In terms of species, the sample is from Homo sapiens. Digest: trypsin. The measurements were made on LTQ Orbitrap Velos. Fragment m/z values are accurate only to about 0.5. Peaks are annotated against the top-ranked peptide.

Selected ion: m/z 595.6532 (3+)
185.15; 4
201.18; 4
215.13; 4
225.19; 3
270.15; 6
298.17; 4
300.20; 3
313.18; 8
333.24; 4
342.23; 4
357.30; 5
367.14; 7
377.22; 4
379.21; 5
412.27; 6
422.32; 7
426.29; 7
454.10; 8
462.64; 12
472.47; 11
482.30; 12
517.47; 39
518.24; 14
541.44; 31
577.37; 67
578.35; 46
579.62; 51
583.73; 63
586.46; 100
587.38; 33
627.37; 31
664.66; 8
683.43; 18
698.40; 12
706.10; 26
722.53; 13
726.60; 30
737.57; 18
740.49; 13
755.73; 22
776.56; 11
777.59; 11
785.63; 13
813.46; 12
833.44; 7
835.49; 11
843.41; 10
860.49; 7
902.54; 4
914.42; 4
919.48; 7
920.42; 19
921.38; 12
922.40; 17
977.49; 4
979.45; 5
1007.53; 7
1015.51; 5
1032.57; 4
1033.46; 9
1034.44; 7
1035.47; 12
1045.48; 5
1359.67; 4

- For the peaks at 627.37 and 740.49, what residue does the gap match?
  With a residue mass of 113.08, leucine or isoleucine (L/I) matches the gap of 113.12.

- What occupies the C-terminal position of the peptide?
  That is arginine (R).

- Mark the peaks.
  185.15 (y1), 313.18 (y2), 426.29 (y3), 541.44 (y4), 683.43 (y6), 342.23 (y6++), 843.41 (y7), 422.32 (y7++), 1045.48 (y9), 579.62 (y10++), 215.13 (b2), 627.37 (b6), 740.49 (b7), 1359.67 (b13), 722.53 (b7-H2O), 412.27 (b8-H2O++)

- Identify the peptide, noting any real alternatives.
  LTAIDILTTC(cam)AADIQR(+10) (prob. 99%)

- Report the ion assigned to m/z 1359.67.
  The peak at m/z 1359.67 belongs to b13, i.e. the first 13 residues (LTAIDILTTCAAD), charge 1+.

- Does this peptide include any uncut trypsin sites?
  Count: 0.